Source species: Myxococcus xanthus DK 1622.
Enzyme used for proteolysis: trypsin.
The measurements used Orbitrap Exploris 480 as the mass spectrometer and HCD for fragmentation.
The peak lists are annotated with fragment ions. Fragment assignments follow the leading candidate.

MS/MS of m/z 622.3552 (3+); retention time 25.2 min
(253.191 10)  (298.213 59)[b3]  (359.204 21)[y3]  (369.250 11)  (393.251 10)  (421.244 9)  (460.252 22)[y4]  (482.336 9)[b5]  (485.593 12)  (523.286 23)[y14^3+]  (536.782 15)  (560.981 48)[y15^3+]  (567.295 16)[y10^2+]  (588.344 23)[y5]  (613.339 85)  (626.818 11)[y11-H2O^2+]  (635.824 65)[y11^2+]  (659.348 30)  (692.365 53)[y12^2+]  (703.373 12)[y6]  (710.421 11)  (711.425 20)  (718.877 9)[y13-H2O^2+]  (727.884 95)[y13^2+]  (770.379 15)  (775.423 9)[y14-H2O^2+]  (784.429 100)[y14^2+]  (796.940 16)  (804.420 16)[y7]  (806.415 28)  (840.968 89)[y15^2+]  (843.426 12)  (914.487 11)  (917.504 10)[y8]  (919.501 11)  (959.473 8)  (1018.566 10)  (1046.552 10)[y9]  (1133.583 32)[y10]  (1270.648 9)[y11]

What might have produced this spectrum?
  ALLLALHSELTDKTPSR	99%